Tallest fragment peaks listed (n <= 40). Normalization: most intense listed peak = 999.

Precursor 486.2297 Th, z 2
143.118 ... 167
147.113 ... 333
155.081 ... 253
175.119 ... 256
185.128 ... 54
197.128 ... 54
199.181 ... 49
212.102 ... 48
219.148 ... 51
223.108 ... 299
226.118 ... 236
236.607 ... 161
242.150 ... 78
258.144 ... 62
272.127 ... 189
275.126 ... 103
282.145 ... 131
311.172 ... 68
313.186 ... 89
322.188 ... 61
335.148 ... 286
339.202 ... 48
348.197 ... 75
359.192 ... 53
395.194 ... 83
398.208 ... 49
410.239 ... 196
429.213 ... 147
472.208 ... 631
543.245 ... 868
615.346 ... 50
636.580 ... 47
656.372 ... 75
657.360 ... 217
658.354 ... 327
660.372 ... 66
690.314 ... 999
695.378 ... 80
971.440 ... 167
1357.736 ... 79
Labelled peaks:
175.119	y1 +R
335.148	y2 +C(cam)
472.208	y3 +H
543.245	y4 +A
272.127	y4++
690.314	y5 +F
395.194	y6++ +V
282.145	b3 +(pyro)-QAV
429.213	b4 +F
155.081	a2
Candidate peptides:
* (pyro)-QAVFAHC(cam)R - 0.99
Theoretical neutral mass: 970.4443 Da | Precursor mass error: +0.5 ppm | Explained intensity: 53% | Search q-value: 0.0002 | Protein match: DMAP1-binding domain-containing protein (dip-2, A0A061AD00) | Species: Caenorhabditis elegans | Precursor neutral mass: 970.445 Da | Residues whose order the peaks leave open: Q1-A2

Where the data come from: The sample under study is from Caenorhabditis elegans. Sample conditions: material: whole worm lysate, RNA bait pulldown; time: gravid adult; medium: NGM plates with E. coli HB101. Enzymatic digestion was performed using trypsin. The spectra were recorded on Q Exactive. Multiply charged fragments may be listed at their singly charged m/z, since the data were charge-deconvoluted.